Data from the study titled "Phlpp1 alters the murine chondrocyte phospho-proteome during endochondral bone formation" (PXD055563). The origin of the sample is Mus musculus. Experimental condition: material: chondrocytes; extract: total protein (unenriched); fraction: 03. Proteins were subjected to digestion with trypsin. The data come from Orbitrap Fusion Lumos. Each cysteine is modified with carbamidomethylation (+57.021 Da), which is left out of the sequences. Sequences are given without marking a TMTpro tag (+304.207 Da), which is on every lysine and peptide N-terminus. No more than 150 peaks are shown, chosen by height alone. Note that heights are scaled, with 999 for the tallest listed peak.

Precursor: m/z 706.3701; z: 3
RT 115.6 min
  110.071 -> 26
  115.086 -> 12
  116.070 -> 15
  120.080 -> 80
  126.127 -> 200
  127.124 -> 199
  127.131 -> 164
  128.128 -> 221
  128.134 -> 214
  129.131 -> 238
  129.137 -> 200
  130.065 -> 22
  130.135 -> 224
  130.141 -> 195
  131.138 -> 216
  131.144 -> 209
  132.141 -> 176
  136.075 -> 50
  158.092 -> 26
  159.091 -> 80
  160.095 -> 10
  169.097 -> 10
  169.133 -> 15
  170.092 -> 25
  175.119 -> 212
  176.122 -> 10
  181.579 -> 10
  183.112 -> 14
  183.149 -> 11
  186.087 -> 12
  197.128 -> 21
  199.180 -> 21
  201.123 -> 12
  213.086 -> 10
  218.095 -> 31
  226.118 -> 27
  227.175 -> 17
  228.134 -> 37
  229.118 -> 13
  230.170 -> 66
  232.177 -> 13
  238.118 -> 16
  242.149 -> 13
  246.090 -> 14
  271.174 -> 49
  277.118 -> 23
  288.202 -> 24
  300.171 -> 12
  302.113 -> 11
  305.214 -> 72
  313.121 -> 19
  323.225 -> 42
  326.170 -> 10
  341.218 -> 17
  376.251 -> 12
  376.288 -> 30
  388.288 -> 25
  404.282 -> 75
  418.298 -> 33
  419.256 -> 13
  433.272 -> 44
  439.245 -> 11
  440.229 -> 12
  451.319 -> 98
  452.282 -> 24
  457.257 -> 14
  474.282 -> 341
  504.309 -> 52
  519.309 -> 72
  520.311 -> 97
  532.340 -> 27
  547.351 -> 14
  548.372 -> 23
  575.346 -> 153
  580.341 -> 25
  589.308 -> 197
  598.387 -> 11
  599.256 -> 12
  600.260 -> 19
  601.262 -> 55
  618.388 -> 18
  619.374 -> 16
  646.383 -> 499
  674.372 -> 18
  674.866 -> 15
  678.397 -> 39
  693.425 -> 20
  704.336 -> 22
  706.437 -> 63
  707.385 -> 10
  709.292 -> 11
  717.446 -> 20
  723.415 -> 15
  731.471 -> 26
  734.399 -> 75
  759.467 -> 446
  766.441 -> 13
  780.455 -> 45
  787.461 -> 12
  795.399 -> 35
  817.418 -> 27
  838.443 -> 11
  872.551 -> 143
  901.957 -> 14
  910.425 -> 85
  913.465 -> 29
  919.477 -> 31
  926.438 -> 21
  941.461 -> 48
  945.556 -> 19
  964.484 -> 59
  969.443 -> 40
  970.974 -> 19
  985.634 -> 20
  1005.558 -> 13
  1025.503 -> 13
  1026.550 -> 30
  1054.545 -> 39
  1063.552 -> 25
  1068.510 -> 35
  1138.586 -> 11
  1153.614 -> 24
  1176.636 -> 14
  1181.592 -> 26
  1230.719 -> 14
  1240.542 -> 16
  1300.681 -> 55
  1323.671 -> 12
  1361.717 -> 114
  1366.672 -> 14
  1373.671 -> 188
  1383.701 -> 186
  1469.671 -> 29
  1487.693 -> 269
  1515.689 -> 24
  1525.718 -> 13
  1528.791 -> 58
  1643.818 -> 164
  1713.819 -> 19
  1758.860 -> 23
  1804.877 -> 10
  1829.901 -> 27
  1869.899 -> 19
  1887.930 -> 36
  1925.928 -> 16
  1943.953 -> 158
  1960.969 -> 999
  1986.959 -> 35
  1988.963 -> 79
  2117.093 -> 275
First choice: VQSDGQIVFIDDWIR and a sodium ion in place of a proton (+21.982 Da), position not fixed by the fragments
Confidence in the match: 90%
Other contenders: none
Source protein: ATP-dependent RNA helicase A (Dhx9, O70133)
Protein positions: 1077-1091
Taxon: Mus musculus
Marked peaks: imm. F at 120.080, reporter ion at 126.127, reporter ion at 127.124, reporter ion at 127.131, reporter ion at 128.128, reporter ion at 128.134, reporter ion at 129.131, reporter ion at 129.137, reporter ion at 130.135, reporter ion at 130.141, reporter ion at 131.138, reporter ion at 131.144, reporter ion at 132.141, y1-NH3 at 158.092, imm. W at 159.091, imm. W isotope at 160.095, y1 at 175.119, y1 isotope at 176.122, y2-NH3 at 271.174, y2 at 288.202, intact tag at 305.214, internal QIV at 341.218, a1 at 376.288, b1 at 404.282, y3-NH3 at 457.257, y3 at 474.282, b2 at 532.340, y4 at 589.308, b3 at 619.374, y5 at 704.336, b5-H2O at 795.399, y6 at 817.418, a6 at 913.465, b6 at 941.461, y7 at 964.484, a7 at 1026.550, b7 at 1054.545, y8 at 1063.552, b8 at 1153.614, y9 at 1176.636, b9 at 1300.681, y11 at 1361.717, b11 at 1528.791, b12 at 1643.818, y14 at 1713.819, b13 at 1829.901, parent at 2117.093